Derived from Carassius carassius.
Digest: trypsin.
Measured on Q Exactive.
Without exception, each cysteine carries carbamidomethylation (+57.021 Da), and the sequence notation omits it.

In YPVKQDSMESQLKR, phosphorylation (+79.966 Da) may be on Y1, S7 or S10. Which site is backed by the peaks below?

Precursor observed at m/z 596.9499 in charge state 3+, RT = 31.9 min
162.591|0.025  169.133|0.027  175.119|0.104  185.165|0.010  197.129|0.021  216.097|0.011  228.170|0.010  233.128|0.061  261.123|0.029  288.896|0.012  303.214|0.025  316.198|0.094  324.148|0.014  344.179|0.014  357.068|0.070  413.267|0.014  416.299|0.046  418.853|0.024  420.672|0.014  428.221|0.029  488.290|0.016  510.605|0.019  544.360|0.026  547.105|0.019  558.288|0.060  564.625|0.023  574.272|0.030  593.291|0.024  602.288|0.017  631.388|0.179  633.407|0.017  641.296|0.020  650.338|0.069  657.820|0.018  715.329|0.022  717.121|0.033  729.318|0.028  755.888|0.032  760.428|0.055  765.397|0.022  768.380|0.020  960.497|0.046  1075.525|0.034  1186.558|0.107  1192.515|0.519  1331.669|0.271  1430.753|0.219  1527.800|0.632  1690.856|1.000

YPVKQDS[+79.9663]MESQLKR, modified at S7. The fragment evidence, y5 2+ at 316.198, y5 at 631.388 and y6 at 760.428, agrees with S7 but not with S10. When tested against b2 at 261.123, b4 at 488.290 and y11 2+ at 715.329, the placement at S7 holds and the placement at Y1 does not.

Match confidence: secure, 99%
Peak identities:
mz,ion
1527.800,y13-H3PO4
1331.669,y11-H3PO4
1430.753,y12-H3PO4
631.388,y5
175.119,y1
316.198,y5 2+
233.128,a2
760.428,y6
960.497,y8-H3PO4
416.299,y3
1075.525,y9-H3PO4
261.123,b2
169.133,internal-PV-CO
544.360,y4
303.214,y2
715.329,y11 2+
197.129,internal-PV
602.288,y10-H3PO4 2+
488.290,b4
216.097,internal-SQ
228.170,internal-VK